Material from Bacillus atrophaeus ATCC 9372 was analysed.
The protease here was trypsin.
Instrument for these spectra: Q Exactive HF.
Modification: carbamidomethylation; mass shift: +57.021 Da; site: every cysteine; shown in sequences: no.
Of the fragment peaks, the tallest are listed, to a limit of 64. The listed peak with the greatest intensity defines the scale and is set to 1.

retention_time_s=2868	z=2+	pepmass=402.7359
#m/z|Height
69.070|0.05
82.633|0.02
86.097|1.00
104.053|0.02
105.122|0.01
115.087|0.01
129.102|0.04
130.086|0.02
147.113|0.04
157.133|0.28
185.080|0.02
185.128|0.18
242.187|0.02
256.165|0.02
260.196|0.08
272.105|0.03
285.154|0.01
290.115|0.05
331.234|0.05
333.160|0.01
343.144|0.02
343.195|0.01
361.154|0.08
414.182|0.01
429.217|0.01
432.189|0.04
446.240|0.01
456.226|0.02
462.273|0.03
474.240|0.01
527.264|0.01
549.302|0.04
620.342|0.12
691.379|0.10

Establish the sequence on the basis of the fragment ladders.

Neutral mass 803.457 Da (precursor m/z 402.7359, 2+).

Starting from water plus a proton (19.018), the y series reads from the C-terminus:
y1 147.113: +128.095 = K
y2 260.196: +113.083 = L/I
y3 331.234: +71.038 = A
y4 462.273: +131.039 = M
y5 549.302: +87.029 = S
y6 620.342: +71.040 = A
y7 691.379: +71.037 = A
Going from the last y ion to the whole peptide (MH+): 113.09 = L/I

b ladder as read from the N-terminus, with a proton (1.007) as the base:
b2 185.128: +184.121 = a gap that may be A + L/I (this step gives no order)
b3 256.165: +71.037 = A
b4 343.195: +87.030 = S
b5 474.240: +131.045 = M
From the last b ion up to MH+ less water: 312.21 = a gap consistent with R + R

We match the spectrum to IAASMALK, calculated mass 803.458 Da. The mass differences alone cannot distinguish L from I.

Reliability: confident
Annotated peaks:
86.097,immonium L/I
104.053,immonium M
129.102,y1-H2O
130.086,y1-NH3
147.113,y1
157.133,a2
185.128,b2
242.187,y2-H2O
256.165,b3
260.196,y2
272.105,internal ASM-H2O
290.115,internal ASM
331.234,y3
343.195,b4
361.154,internal AASM
446.240,a5
456.226,b5-H2O
462.273,y4
474.240,b5
527.264,b6-H2O
549.302,y5
620.342,y6
691.379,y7